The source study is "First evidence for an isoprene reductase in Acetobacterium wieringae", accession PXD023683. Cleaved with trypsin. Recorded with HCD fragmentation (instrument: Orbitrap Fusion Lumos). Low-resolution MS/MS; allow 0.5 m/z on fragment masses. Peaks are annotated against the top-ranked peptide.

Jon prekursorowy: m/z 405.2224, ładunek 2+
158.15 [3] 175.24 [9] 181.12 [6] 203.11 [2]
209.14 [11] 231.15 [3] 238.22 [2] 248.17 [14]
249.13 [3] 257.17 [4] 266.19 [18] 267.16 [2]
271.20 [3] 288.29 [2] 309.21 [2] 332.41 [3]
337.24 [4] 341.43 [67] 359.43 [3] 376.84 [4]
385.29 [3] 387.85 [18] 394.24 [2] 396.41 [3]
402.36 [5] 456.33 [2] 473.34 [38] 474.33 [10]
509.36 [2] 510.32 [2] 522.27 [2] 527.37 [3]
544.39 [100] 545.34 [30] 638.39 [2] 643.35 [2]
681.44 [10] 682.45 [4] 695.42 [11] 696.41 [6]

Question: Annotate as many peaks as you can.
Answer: y1 = 175.24, y2 = 288.29, y3 = 402.36, y4 = 473.34, y5 = 544.39, y6 = 681.44, y6^2 = 341.43, y7^2 = 376.84, b3 = 266.19, b4 = 337.24, b6 = 522.27, y1-17 = 158.15, y2-17 = 271.20, y3-17 = 385.29, y4-17 = 456.33, y5-17 = 527.37, b3-18 = 248.17, a3 = 238.22, parent-18^2 = 396.41, y4+i = 474.33, y5+i = 545.34, y6+i = 682.45

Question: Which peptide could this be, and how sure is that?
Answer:
- GAHAANIR [0.99]

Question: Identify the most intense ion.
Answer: m/z 544.39 = y5; the last 5 residues (AANIR), charge 1+.

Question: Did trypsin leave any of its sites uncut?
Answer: None were missed.

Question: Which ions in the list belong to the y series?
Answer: y1, y2, y3, y4, y5, y6 and y7.

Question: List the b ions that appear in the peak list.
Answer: b3, b4 and b6.